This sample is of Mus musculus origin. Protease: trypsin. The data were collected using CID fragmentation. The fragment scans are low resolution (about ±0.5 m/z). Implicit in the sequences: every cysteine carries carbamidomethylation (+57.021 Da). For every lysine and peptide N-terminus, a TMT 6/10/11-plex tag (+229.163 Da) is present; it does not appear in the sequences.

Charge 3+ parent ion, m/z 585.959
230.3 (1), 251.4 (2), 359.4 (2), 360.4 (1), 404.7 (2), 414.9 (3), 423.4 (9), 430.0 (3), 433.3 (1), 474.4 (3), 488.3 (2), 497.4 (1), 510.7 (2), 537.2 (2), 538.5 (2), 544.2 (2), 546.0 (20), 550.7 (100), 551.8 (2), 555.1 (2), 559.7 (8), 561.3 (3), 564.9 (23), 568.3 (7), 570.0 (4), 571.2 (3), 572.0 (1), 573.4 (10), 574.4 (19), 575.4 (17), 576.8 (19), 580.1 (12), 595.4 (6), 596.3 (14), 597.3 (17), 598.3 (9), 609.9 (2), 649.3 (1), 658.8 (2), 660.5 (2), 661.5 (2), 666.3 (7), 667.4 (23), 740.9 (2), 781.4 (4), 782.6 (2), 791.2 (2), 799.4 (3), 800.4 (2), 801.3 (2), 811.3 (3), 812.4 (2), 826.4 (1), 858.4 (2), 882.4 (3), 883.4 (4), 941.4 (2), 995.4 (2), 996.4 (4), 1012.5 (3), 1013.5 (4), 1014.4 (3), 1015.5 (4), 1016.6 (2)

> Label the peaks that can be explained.
423.4: y3 +FTR; 666.3: y5 +QD; 781.4: y6 +D; 414.9: b5++; 546.0: b7++ +FD; 667.4: b9++ +QD; 740.9: b10++ +F; 580.1: precursor-H2O+++; 782.6: y6 M+1

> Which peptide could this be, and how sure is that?
* RDVNNFDQDFTR (confidence 0.99)

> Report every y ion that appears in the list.
y3, y5 and y6.

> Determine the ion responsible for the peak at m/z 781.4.
The ion at m/z 781.4 is y6, corresponding to the last 6 residues (DQDFTR), charge 1+.

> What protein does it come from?
Protein kinase C epsilon type (Prkce, P16054), residues 693 to 704.